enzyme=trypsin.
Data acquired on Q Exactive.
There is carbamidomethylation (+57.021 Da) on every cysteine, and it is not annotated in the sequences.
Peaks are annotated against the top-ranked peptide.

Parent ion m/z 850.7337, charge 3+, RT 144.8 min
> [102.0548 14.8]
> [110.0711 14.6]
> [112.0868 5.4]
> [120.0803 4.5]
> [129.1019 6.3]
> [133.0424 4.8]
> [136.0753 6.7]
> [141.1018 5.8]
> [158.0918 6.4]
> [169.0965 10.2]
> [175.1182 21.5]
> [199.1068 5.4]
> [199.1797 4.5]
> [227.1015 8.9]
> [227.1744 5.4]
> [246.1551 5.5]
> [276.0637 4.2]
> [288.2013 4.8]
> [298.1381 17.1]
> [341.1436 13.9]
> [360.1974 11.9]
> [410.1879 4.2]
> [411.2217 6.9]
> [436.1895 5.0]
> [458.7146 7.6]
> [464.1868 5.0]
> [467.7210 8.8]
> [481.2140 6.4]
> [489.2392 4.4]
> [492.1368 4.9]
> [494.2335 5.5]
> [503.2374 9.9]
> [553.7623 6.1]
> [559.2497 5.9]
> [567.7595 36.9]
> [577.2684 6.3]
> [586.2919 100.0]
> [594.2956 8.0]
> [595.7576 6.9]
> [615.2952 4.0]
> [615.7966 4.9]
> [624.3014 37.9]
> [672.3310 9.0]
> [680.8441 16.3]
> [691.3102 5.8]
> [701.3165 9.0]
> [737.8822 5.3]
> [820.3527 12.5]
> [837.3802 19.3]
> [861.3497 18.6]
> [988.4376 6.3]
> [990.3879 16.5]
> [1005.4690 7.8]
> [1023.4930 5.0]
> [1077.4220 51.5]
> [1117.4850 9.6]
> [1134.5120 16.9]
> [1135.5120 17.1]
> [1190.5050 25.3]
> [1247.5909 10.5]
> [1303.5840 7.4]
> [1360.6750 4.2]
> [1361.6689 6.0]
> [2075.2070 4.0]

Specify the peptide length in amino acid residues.
Length: 22 residues.

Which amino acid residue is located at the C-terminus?
Arginine, symbol R.

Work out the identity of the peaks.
{"175.1182": "y1 +R", "246.1551": "y2 +A", "360.1974": "y3 +N", "489.2392": "y4 +E", "586.2919": "y5 +P", "701.3165": "y6 +D", "861.3497": "y7 +C", "990.3879": "y8 +E", "1077.4220": "y9 +S", "1190.5050": "y10 +I", "595.7576": "y10 2+", "1303.5840": "y11 +L", "481.2140": "b4", "594.2956": "b5 +I", "837.3802": "b7 +NE", "467.7210": "b8 2+ +P", "1005.4690": "b9 +A", "503.2374": "b9 2+", "1134.5120": "b10 +E", "567.7595": "b10 2+", "1247.5909": "b11 +L", "624.3014": "b11 2+", "1360.6750": "b12 +L", "680.8441": "b12 2+", "158.0918": "y1-NH3", "464.1868": "b4-NH3", "577.2684": "b5-NH3", "691.3102": "b6-NH3", "820.3527": "b7-NH3", "410.1879": "b7-H2O 2+", "458.7146": "b8-H2O 2+", "988.4376": "b9-NH3", "494.2335": "b9-H2O 2+", "1117.4850": "b10-NH3", "559.2497": "b10-NH3 2+", "615.2952": "b11-H2O 2+", "672.3310": "b12-NH3 2+", "141.1018": "int PA-CO", "169.0965": "int PA", "199.1068": "int EP-CO", "199.1797": "int LL-CO", "227.1015": "int EP", "227.1744": "int LL", "276.0637": "int CD", "298.1381": "int EPA", "341.1436": "int NEP", "411.2217": "int PAEL", "492.1368": "int SECD", "102.0548": "imm(E)", "110.0711": "imm(H)", "112.0868": "imm(R-NH3)", "133.0424": "imm(C(cam))", "615.7966": "b11-H2O 2+ iso1", "1135.5120": "b10 iso1", "1361.6689": "b12 iso1"}

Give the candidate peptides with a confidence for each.
#1 QTNHINEPAELLISECDPENAR - near certain, 99%